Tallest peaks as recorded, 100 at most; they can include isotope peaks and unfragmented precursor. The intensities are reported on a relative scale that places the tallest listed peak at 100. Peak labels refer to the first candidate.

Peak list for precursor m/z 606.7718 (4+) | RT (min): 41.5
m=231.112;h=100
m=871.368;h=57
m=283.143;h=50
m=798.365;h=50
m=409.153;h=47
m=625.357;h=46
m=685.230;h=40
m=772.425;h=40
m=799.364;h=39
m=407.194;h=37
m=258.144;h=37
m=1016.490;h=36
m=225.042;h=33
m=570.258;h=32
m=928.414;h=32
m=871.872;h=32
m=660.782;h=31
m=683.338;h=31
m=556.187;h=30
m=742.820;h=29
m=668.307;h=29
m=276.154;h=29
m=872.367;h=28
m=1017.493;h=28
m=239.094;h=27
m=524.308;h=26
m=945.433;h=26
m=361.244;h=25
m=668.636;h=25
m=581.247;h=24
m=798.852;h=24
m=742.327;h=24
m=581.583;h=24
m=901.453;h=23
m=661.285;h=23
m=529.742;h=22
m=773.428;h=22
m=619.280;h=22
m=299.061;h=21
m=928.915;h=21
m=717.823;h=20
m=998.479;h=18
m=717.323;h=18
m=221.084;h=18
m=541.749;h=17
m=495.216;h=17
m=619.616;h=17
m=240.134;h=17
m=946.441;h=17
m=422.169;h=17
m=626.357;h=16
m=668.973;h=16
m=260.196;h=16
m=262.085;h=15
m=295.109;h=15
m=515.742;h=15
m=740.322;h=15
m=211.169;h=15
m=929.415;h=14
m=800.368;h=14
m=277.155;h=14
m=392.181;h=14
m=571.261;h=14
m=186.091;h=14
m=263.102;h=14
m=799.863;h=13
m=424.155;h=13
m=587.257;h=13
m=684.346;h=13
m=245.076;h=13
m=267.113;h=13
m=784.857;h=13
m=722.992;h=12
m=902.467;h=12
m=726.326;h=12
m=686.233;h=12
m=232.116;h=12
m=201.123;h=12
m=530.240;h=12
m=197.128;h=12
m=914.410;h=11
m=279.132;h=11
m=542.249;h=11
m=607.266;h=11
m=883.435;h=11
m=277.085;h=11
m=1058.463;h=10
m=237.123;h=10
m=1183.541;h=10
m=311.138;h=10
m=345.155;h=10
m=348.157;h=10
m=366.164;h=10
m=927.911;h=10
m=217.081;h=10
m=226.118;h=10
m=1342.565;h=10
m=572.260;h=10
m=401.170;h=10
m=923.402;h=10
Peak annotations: 231.112 a(2), 871.368 b(13)++, 798.365 y(6), 799.364 y(6) isotope, 407.194 y(3), 258.144 y(2)-H2O, 570.258 y(4), 928.414 y(14)++, 871.872 b(13)++ isotope, 683.338 y(5), 668.307 y(15)+++, 276.154 y(2), 872.367 b(13)++ 2nd isotope, 945.433 y(7), 668.636 y(15)+++ isotope, 581.247 b(13)+++, 742.327 y(11)++, 581.583 b(13)+++ isotope, 619.280 y(14)+++, 928.915 y(14)++ isotope, 541.749 y(8)++, 495.216 y(11)+++, 619.616 y(14)+++ isotope, 946.441 y(7) isotope, 422.169 b(3), 668.973 y(15)+++ 2nd isotope, 740.322 b(11)++, 929.415 y(14)++ 2nd isotope, 800.368 y(6) 2nd isotope, 392.181 int DLY, 571.261 y(4) isotope, 424.155 int YME, 684.346 y(5) isotope, 232.116 a(2) isotope, 542.249 y(8)++ isotope, 1183.541 y(9), 927.911 b(14)++, 1342.565 b(10), 572.260 y(4) 2nd isotope, 923.402 b(7)-H2O
Top hit: (-17.03)-QFYFDKEHYTHFDLYMEK (confident)
Precursor error: +0.5 ppm
Intensity explained: 46%
Bonds covered: 11 of 17
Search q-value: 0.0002
Species: Drosophila melanogaster
Observed mass: 2423.058 Da
Residues the ladder does not order: Q1-Y3, D5-E7, H8-Y9, E17-K18
Further peaks fit a co-eluting peptide: M(+15.99)NFM(+15.99)EIDEFTYTLK [z=3] - 260.196 y(2), 262.085 b(2), 361.244 y(3), 409.153 b(3), 524.308 y(4), 556.187 b(4), 625.357 y(5), 685.230 b(5), 772.425 y(6), 1016.490 y(8)

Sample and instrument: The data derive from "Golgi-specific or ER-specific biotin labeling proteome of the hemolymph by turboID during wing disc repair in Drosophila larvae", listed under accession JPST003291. Species of origin: Drosophila melanogaster. Recorded for this sample: material: larval hemolymph; genotype: fat body Mgat2-V5-TurboID (Golgi-targeted); treatment: wing disc ablation. Digested with trypsin. Acquisition: HCD on Q Exactive.